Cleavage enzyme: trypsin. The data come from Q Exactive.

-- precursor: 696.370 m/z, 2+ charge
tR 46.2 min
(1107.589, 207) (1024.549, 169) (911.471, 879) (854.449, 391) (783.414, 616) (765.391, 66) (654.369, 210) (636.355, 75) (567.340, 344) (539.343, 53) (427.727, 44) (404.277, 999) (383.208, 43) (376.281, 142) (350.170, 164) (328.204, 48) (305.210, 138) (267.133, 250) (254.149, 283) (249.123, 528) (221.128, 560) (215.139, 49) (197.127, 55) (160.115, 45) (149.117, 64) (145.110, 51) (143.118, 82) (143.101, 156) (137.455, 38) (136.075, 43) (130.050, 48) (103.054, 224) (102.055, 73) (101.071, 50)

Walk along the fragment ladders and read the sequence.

From precursor m/z 696.370 and charge 2+, the neutral mass comes to 1390.725 Da.

b ions read from the N-terminal end; the starting point is a proton (1.007):
b1 404.277: +403.270 = V with the terminal +304.21
b2 567.340: +163.063 = Y
b3 654.369: +87.029 = S
b4 783.414: +129.045 = E
b5 854.449: +71.035 = A
b6 911.471: +57.022 = G
b7 1024.549: +113.078 = L/I
What remains between the final b ion and the whole peptide (MH+, less water)? 349.17 = an unread stretch

Partial sequence: (+304.21)-VYSEAGL<gap 349.17>. L is written for L/I.

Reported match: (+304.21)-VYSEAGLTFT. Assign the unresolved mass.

TFT weighs 349.164, for the gap of 349.17.
The whole peptide comes to 1390.729 Da, against 1390.725 measured.

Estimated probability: 99%
Interpreted peaks: 267.133 [y2], 404.277 [b1], 567.340 [b2], 654.369 [b3], 783.414 [b4], 854.449 [b5], 911.471 [b6], 1024.549 [b7], 102.055 [y1-H2O], 249.123 [y2-H2O], 350.170 [y3-H2O], 636.355 [b3-H2O], 765.391 [b4-H2O], 1107.589 [b8-H2O], 376.281 [a1], 539.343 [a2], 197.127 [internal LT-H2O], 215.139 [internal LT], 136.075 [Y immonium], 305.210 [cleaved tag]